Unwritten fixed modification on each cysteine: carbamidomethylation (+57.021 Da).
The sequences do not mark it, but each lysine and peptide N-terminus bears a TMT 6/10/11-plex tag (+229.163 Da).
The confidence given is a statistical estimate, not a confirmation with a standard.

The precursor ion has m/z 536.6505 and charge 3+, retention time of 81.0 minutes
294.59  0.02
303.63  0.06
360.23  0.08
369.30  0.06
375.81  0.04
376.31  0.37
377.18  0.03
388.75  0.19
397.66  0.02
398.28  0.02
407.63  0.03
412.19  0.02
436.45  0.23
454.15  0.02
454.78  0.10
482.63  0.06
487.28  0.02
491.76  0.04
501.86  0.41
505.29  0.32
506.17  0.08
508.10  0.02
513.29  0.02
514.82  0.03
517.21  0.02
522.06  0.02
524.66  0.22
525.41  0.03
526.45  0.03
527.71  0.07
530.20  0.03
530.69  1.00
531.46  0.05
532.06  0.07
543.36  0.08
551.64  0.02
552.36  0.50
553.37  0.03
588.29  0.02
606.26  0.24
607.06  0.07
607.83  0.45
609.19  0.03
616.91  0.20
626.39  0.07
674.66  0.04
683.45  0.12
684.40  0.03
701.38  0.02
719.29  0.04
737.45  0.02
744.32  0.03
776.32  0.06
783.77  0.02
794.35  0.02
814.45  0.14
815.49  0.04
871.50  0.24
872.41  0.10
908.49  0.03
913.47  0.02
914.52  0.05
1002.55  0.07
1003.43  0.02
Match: GLLIGMGMTEK
Posterior probability: 99%
Calculated monoisotopic mass: 1606.9192 Da
Error: +6.5 ppm
Explained intensity: 75%
Backbone bonds with an ion: 8 of 10
Protein: Putative acyl-CoA dehydrogenase AidB (aidB, P33224)
Residues: 177-187
Protein's organism: Escherichia coli
Measured neutral mass: 1606.930 Da
Order not fixed by the main ion series: G1-L3
Interpreted peaks:
- 376.31: y1+
- 377.18: y1+ iso1
- 388.75: y5-H2O++
- 436.45: b7++
- 491.76: y7++
- 501.86: b8++
- 505.29: y2+
- 506.17: y2+ iso1
- 513.29: b3+
- 530.69: precursor-H2O+++
- 552.36: b9++
- 588.29: y3-H2O+
- 606.26: y3+
- 607.83: b10-H2O++
- 616.91: b10++
- 626.39: b4+
- 683.45: b5+
- 684.40: b5+ iso1
- 737.45: y4+
- 794.35: y5+
- 814.45: b6+
- 815.49: b6+ iso1
- 871.50: b7+
- 872.41: b7+ iso1
- 1002.55: b8+
- 1003.43: b8+ iso1

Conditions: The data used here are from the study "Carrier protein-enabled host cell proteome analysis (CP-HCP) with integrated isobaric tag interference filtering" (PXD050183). The specimen is from Escherichia coli. The sample: strain: DH5-alpha; material: cell lysate digest; medium: LB broth. Proteolysis was carried out with trypsin. The spectra come from Orbitrap Fusion, and fragmentation was by CID. The fragment scans are low resolution (about ±0.5 m/z).